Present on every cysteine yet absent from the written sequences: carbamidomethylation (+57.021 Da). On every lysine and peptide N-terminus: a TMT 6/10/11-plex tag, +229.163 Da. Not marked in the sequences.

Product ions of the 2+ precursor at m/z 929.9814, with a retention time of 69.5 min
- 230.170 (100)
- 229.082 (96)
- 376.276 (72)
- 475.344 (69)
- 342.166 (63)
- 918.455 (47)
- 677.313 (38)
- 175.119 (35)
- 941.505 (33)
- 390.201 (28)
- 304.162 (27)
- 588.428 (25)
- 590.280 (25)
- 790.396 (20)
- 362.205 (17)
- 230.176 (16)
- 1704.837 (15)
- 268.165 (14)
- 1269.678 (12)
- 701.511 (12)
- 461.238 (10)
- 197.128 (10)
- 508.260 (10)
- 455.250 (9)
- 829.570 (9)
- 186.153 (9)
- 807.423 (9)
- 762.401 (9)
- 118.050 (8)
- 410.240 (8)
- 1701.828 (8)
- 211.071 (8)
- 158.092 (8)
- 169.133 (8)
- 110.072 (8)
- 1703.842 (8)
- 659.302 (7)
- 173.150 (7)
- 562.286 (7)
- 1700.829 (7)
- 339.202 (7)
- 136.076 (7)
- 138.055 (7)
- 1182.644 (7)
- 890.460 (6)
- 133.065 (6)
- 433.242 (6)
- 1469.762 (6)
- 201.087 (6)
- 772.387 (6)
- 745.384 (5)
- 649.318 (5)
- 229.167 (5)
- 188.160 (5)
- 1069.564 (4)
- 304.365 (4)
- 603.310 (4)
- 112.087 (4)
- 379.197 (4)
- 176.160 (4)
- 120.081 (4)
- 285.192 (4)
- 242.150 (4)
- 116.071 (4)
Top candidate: CAESLQPVAAAVEER (prob. 99%)
Modified residues: only the fixed ones | Chemical formula: C75[13C]4H132N21[15N]O27S | Monoisotopic mass: 1857.9458 Da | Error: +1.3 ppm | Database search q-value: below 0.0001 | Protein: Biorientation of chromosomes in cell division protein 1-like 1 (BOD1L1, Q8NFC6) | Residues: 2164-2178 | Organism: Homo sapiens | Measured neutral mass: 1857.948 Da | Order not shown by the fragments: P7-V8, A11-E13
Matched peaks: 112.087: Imm-R-NH3, 158.092: y1-NH3, 175.119: y1, 230.170: tag ion, 242.150: VAA internal, 268.165: PVA internal, 304.162: y2, 339.202: LQP internal, 362.205: a1, 390.201: b1, 410.240: PVAAA internal, 433.242: a2, 461.238: b2, 562.286: a3, 590.280: b3, 603.310: y5, 649.318: a4, 659.302: b4-H2O, 677.313: b4, 745.384: y7, 762.401: a5, 772.387: b5-H2O, 790.396: b5, 890.460: a6, 918.455: b6, 941.505: y9, 1069.564: y10, 1182.644: y11, 1269.678: y12, 1469.762: y14

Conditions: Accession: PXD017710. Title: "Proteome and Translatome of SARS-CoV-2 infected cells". Derived from Homo sapiens. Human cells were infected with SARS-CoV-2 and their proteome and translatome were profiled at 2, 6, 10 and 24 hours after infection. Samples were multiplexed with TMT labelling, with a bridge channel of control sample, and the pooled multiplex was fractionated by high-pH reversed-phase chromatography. Experimental condition: run type: fraction series; material: cells; fraction: 2. Protein digestion was performed with trypsin. Setup: Q Exactive HF, HCD.